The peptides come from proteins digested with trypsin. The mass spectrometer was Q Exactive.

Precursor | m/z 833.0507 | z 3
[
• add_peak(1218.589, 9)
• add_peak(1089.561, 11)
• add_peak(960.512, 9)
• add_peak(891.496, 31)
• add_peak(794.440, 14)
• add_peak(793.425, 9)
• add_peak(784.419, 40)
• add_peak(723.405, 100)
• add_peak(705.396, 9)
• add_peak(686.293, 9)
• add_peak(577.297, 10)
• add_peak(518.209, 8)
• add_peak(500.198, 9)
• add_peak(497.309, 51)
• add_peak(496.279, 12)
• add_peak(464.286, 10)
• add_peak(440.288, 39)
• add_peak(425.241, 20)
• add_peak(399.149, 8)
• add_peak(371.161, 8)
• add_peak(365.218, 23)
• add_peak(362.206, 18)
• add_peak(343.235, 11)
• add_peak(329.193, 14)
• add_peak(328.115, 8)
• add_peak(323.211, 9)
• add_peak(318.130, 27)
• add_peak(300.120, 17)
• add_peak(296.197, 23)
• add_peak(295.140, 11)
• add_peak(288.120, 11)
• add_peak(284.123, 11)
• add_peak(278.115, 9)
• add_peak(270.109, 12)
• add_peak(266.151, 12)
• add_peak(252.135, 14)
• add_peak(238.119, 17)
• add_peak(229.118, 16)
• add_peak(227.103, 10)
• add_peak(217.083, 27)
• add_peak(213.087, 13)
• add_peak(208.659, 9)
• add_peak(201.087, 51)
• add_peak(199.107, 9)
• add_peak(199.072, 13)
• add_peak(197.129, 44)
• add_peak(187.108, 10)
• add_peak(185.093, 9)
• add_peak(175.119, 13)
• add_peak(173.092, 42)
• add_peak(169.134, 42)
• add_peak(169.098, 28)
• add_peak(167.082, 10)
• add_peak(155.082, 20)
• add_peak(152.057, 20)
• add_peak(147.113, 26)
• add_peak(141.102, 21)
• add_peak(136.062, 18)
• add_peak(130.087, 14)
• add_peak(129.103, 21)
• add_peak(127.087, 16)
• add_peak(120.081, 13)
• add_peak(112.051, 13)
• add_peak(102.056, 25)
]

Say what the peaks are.
y1+ at 147.113 | y3+ at 343.235 | y4+ at 440.288 | y5+ at 497.309 | y7+ at 723.405 | y7++ at 362.206 | y8+ at 794.440 | y9+ at 891.496 | b2+ at 201.087 | b3+ at 288.120 | b5+ at 518.209 | y1-H2O+ at 129.103 | y1-NH3+ at 130.087 | y7-H2O+ at 705.396 | y10-H3PO4+ at 960.512 | y11-H3PO4+ at 1089.561 | b3-H2O+ at 270.109 | b4-H2O+ at 399.149 | b5-H2O+ at 500.198 | a2+ at 173.092 | int GP-CO at 127.087 | int PA-CO at 141.102 | int GP at 155.082 | int PA at 169.098 | int PV-CO at 169.134 | int PV at 197.129 | int ES-H2O at 199.072 | int TP at 199.107 | int ES at 217.083 | int PE at 227.103 | int VE at 229.118 | int GPP at 252.135 | int PAP at 266.151 | int PEG at 284.123 | int PVV at 296.197 | int SET-H2O at 300.120 | int SET at 318.130 | int PAPV at 365.218 | int PVVE at 425.241 | int PAPVV at 464.286 | int PVVEA at 496.279 | int PEGPPV at 577.297 | imm(E) at 102.056

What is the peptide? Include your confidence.
AESETPAPVVEAEES(+79.97)PAPEGPPVK
Probability: 0.99

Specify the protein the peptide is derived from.
Uncharacterized protein (NCU07409, Q7S0U6), residues 50 to 73.